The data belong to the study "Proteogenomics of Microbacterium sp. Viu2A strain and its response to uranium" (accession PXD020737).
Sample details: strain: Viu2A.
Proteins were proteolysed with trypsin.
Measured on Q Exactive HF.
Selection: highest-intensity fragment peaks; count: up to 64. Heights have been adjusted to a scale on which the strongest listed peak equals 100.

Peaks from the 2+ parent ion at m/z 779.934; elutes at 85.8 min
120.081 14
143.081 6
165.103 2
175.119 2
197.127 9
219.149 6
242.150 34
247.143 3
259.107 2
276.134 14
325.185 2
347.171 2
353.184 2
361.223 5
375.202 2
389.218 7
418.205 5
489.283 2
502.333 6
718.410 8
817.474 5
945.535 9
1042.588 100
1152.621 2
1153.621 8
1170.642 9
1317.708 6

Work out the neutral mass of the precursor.
First m/z − 1.00728, then × 2: 1557.853 Da.

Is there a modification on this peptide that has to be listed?
Modifications to report: none.

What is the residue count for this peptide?
Its length is 15 residues.

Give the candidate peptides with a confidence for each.
AAVFQPGAVSETLIR
Match probability: 99%

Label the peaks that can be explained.
1042.588 = y10, 242.150 = b3, 120.081 = imm(F), 276.134 = int. FQ, 1170.642 = y11, 945.535 = y9, 718.410 = y6, 1153.621 = y11-NH3, 389.218 = b4, 1317.708 = y12, 143.081 = b2, 219.149 = int. VF-CO, 502.333 = y4, 817.474 = y7, 361.223 = a4, 247.143 = int. VF, 325.185 = int. PGAV, 375.202 = int. VFQ, 175.119 = y1

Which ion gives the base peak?
At m/z 1042.588 the ion is y10, which denotes the last 10 residues (PGAVSETLIR), charge 1+.

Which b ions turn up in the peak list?
b2, b3 and b4.

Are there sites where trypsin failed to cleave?
Zero missed sites.

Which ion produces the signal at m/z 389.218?
That's b4 at m/z 389.218, in other words the first 4 residues (AAVF), charge 1+.